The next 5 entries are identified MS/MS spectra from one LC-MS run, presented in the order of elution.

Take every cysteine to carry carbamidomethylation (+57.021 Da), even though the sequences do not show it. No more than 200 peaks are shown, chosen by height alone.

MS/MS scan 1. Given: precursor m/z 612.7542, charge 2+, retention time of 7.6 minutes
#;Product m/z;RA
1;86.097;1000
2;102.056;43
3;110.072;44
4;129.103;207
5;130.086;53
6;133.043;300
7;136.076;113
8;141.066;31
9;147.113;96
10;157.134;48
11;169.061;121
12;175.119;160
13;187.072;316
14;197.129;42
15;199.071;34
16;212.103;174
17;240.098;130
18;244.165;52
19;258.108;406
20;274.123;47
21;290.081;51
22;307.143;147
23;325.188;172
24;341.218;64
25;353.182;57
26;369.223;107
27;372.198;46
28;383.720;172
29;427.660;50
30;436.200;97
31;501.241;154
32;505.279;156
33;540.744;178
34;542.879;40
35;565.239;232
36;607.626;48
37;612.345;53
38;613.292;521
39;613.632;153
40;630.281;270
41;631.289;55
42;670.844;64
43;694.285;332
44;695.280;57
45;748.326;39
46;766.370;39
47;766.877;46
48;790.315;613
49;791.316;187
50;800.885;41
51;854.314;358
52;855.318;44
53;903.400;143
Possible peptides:
- EGALCEENM[Oxidation]R 99%
Precursor mass error: +2.3 ppm; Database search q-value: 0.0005
Explained peaks: imm L/I = 86.10 | a1 = 102.06 | imm C(cam) = 133.04 | b2-H2O = 169.06 | y1 = 175.12 | b2 = 187.07 | b3-H2O = 240.10 | b3 = 258.11 | LC internal = 274.12 | CE internal = 290.08 | b4-H2O = 353.18 | y3-CH4SO = 372.20 | y6++ = 427.66 | y3 = 436.20 | y4-CH4SO = 501.24 | y4 = 565.24 | y5-CH4SO = 630.28 | y5-CH4SO isotope = 631.29 | y5 = 694.29 | y6-CH4SO = 790.32 | y6-CH4SO isotope = 791.32 | y6 = 854.31 | y6 isotope = 855.32 | y7-CH4SO = 903.40

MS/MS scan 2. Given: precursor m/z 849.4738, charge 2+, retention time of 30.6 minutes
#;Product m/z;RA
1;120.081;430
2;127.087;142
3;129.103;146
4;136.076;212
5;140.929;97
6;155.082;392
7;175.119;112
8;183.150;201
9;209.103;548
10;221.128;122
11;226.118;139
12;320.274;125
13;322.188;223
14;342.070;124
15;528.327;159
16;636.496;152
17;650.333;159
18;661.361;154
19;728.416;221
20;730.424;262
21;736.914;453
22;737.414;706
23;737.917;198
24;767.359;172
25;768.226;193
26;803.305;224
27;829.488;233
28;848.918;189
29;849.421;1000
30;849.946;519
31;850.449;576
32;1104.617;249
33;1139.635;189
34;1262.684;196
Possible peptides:
- GPAPLGTFQVTTPQRK 90%
Precursor mass error: +4.1 ppm; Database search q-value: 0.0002
Explained peaks: imm F = 120.08 | a2 = 127.09 | y1-H2O = 129.10 | b2 = 155.08 | b3 = 226.12 | y4 = 528.33 | y6 = 730.42 | y13++ = 736.91 | y13++ isotope = 737.41 | y13++ 2nd isotope = 737.92 | y7 = 829.49 | y9 = 1104.62 | y11 = 1262.68

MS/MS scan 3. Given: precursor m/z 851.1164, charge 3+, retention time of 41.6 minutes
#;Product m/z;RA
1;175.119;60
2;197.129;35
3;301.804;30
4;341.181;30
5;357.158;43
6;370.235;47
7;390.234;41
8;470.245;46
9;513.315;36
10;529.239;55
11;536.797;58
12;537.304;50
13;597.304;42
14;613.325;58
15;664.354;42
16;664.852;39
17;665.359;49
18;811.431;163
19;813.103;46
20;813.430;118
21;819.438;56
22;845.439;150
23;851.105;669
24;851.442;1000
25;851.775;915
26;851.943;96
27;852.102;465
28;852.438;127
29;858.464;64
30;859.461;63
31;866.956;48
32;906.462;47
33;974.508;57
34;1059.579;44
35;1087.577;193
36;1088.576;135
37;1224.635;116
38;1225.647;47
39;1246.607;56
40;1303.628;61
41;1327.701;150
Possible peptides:
- RPIELSDYIHPVCLPDKQTAAK 90%
Precursor mass error: +0.4 ppm; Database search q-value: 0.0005
Explained peaks: b3-H2O++ = 175.12 | PV internal = 197.13 | PDK internal = 341.18 | PVC internal = 357.16 | y4 = 390.23 | PVCL internal = 470.25 | DYIH internal = 529.24 | y12++ = 664.35 | y12++ isotope = 664.85 | y12++ 2nd isotope = 665.36 | b7 = 811.43 | p-NH3+++ = 845.44 | y8 = 858.46 | y8 isotope = 859.46 | a9 = 1059.58 | b9 = 1087.58 | b9 isotope = 1088.58 | b10 = 1224.64 | b10 isotope = 1225.65 | y12 = 1327.70

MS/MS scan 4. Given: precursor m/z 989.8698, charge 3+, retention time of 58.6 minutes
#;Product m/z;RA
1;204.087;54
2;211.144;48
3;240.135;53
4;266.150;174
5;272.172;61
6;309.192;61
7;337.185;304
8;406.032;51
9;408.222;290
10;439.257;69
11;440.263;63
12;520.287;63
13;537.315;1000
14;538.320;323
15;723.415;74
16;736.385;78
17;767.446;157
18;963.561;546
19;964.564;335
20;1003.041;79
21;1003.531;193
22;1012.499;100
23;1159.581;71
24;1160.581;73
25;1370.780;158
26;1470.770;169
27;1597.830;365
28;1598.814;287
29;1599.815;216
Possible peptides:
- KPAAGLSAAPVPPAAAPLLDFSSDSVPPAPR 90%
Precursor mass error: +0.3 ppm; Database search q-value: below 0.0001
Explained peaks: PL internal = 211.14 | PAA internal = 240.14 | PPA internal = 266.15 | y2 = 272.17 | PPAA internal = 337.19 | b5-NH3 = 408.22 | PLLD internal = 439.26 | y5-NH3 = 520.29 | y5 = 537.32 | y5 isotope = 538.32 | y7 = 723.42 | b9 = 767.45 | b11 = 963.56 | b11 isotope = 964.56 | y20++ = 1003.04 | y10 = 1012.50 | y11 = 1159.58 | y11 isotope = 1160.58 | b16 = 1370.78 | y15 = 1597.83

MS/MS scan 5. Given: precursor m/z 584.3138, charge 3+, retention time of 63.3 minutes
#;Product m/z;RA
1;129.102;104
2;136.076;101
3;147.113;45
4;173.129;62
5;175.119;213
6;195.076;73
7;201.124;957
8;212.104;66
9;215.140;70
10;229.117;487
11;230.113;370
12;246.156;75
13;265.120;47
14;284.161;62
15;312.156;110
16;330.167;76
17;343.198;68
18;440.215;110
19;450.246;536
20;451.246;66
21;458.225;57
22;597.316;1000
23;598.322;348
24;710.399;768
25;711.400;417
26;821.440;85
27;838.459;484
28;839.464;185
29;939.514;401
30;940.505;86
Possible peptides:
- LSPLM[Oxidation]LGQGQHLDVAR 90%
Precursor mass error: -0.0 ppm; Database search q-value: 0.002
Explained peaks: a2 = 173.13 | y1 = 175.12 | b2 = 201.12 | LD internal = 229.12 | y2 = 246.16 | y11++ = 597.32 | y6 = 710.40 | y6 isotope = 711.40 | y7-NH3 = 821.44 | y7 = 838.46 | y7 isotope = 839.46

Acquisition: In terms of species, the sample is from Mus musculus. The study asks how glucose availability shapes the cargo of extracellular vesicles released by gastric cancer cells. GAN-KP mouse gastric cancer cells were cultured in normal glucose, high glucose or long-term high glucose (a model of chronic diabetes), and EVs from the conditioned media were profiled by proteomics and transcriptomics. Digestion of the proteins employed trypsin. Data acquired on Q Exactive.